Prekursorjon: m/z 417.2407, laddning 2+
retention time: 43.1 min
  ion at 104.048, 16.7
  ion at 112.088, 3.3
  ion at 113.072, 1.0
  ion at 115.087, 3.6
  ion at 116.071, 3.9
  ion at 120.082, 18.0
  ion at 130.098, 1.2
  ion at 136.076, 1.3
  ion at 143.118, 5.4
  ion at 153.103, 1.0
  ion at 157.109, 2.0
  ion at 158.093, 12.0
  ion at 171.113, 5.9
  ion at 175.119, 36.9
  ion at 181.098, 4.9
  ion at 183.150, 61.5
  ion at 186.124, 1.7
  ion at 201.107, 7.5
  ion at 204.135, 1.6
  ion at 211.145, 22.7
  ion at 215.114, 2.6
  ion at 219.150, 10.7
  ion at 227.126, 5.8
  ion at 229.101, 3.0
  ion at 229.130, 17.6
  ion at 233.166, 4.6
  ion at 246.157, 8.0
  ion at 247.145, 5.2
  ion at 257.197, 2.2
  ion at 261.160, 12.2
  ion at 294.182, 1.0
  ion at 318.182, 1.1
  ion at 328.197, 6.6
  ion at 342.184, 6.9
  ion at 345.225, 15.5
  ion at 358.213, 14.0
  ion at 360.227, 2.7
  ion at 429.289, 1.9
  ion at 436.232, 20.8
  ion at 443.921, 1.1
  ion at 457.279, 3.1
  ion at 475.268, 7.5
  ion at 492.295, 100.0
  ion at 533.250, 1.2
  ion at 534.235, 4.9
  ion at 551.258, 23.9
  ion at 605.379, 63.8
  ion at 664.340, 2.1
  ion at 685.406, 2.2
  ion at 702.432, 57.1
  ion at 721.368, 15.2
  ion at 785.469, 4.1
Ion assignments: R-NH3 immonium = 112.088, F immonium = 120.082, internal-VA-CO = 143.118, y1-H2O = 157.109, y1-NH3 = 158.093, internal-VA = 171.113, y1 = 175.119, internal-PI-CO = 183.150, a2 = 201.107, internal-PI = 211.145, internal-FV-CO = 219.150, b2 = 229.101, y2-NH3 = 229.130, internal-IF-CO = 233.166, y2 = 246.157, internal-FV = 247.145, internal-IF = 261.160, internal-FVA = 318.182, y3-NH3 = 328.197, b3 = 342.184, y3 = 345.225, internal-PIF = 358.213, internal-IFV = 360.227, internal-PIFV = 457.279, y4-NH3 = 475.268, y4 = 492.295, y5 = 605.379, y6-NH3 = 685.406, y6 = 702.432
Call: MPIFVAR
Certainty: confident, 99%
Modifications: none
Chemical formula: C39H64N10O8S
Calculated mass: 832.4629 Da
Mass error: +4.7 ppm
Backbone bonds with an ion: 6 of 6
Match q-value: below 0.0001
Observed mass: 832.467 Da
Residues the ladder does not order: none

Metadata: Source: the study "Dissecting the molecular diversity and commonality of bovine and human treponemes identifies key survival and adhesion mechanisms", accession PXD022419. Recorded for this sample: material: cell pellet. Proteins were proteolysed with trypsin. Measurements were performed with Q Exactive as the instrument.